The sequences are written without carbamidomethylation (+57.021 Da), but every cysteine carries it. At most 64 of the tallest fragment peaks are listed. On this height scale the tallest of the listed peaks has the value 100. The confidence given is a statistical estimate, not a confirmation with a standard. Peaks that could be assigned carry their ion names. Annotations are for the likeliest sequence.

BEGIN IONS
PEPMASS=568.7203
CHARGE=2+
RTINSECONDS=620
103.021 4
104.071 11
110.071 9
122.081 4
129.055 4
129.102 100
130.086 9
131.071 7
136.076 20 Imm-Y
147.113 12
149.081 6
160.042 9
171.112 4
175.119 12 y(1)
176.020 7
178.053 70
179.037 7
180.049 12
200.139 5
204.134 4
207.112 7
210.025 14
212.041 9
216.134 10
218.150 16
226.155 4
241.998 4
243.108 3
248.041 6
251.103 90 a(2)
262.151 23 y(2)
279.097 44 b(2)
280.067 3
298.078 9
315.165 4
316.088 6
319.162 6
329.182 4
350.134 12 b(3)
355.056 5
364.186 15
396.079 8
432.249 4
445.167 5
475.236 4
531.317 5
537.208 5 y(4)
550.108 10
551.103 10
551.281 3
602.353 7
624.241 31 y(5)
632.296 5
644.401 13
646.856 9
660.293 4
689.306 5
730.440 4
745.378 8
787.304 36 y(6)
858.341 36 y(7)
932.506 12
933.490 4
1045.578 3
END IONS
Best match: DYAYSCDSR - 99%
Molecular formula: C46H65N13O19S | Calculated mass: 1135.4240 Da | Error: +1.8 ppm | Bonds covered: 6 of 8 | Organism: Mus musculus

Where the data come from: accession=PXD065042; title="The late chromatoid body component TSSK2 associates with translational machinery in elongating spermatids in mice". The sample is from Mus musculus. The study asks what the late chromatoid body does in elongating mouse spermatids, by identifying proteins that interact with its marker kinase TSSK2. TSSK2 complexes were immunoprecipitated from adult mouse testis lysate in two replicates and compared with a control mouse IgG immunoprecipitation by LC-MS/MS. Conditions of this sample: strain: C57BL/6; material: testis lysate; treatment: anti-TSSK2 immunoprecipitation; extract: co-immunoprecipitation on Protein G beads. Protease for the digest: trypsin. Measured on Q Exactive HF (HCD).